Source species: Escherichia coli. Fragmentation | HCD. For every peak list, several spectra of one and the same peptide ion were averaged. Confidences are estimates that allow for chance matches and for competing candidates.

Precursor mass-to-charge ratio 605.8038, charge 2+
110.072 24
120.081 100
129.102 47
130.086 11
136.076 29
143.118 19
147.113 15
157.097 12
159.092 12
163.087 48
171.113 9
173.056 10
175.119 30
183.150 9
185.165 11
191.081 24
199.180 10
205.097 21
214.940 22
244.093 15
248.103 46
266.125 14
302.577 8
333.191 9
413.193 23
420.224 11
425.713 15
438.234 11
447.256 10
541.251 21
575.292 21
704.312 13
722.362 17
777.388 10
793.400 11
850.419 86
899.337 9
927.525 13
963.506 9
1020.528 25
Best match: (carb)-FGIGAFHQYK (0.99)
Modified residues: carbamylation on the N-terminus
Fragment assignments: {"110.072": "Imm-H", "120.081": "Imm-F", "129.102": "y1-H2O", "130.086": "y1-NH3", "136.076": "Imm-Y", "143.118": "internal-GI-CO", "147.113": "y1", "163.087": "a1", "171.113": "internal-GI", "191.081": "b1", "248.103": "b2", "266.125": "internal-HQ", "333.191": "a3", "413.193": "internal-FHQ", "420.224": "y3-H2O", "425.713": "y7²⁺", "438.234": "y3", "575.292": "y4", "722.362": "y5", "793.400": "y6", "850.419": "y7", "963.506": "y8", "1020.528": "y9"}